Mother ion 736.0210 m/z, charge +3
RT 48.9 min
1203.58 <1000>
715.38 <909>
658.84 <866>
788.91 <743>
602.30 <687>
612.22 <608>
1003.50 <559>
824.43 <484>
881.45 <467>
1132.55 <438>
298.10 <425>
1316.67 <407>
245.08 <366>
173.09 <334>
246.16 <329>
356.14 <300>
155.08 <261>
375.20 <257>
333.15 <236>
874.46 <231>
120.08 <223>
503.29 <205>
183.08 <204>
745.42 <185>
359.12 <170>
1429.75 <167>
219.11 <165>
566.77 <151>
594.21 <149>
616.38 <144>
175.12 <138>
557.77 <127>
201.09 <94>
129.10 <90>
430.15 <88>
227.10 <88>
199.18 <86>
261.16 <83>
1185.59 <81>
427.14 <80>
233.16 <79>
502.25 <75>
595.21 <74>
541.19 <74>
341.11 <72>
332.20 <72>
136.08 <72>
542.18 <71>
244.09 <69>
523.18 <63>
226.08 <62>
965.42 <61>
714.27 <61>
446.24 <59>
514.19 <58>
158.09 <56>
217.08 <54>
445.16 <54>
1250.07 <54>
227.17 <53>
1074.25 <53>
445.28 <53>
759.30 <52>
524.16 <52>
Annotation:
- 175.12: y1
- 246.16: y2
- 375.20: y3
- 503.29: y4
- 616.38: y5
- 745.42: y6
- 874.46: y7
- 1003.50: y8
- 502.25: y8++
- 1132.55: y9
- 566.77: y9++
- 1203.58: y10
- 602.30: y10++
- 1316.67: y11
- 658.84: y11++
- 1429.75: y12
- 715.38: y12++
- 788.91: y13++
- 824.43: y14++
- 881.45: y15++
- 201.09: b2
- 158.09: y1-NH3
- 557.77: y9-H2O++
- 1185.59: y10-H2O
- 183.08: b2-H2O
- 298.10: b3-H2O
- 427.14: b4-H2O
- 541.19: b5-H2O
- 612.22: b6-H2O
- 759.30: b7-H2O
- 173.09: a2
- 199.18: int LI-CO
- 217.08: int DE-CO
- 219.11: int AF
- 226.08: int EN-H2O
- 227.17: int LI
- 233.16: int FL-CO
- 244.09: int EN
- 245.08: int DE
- 261.16: int FL
- 332.20: int AFL
- 333.15: int NAF
- 341.11: int DEN-H2O
- 359.12: int DEN
- 430.15: int ADEN
- 445.28: int AFLI
- 446.24: int NAFL
- 120.08: Imm-F
Matches:
1) EADENAFLIAEEEELKEAR (confidence 0.99)
PTMs: none
Molecular formula: C94H148N24O37
Mass error: -1.2 ppm
From protein: FERM domain-containing protein 3 (FRMD3, A2A2Y4)
Species: Homo sapiens
Order not fixed by the main ion series: E1-A2, D3-E4

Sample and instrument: The sample was prepared from Homo sapiens. Fragment ions were generated by HCD.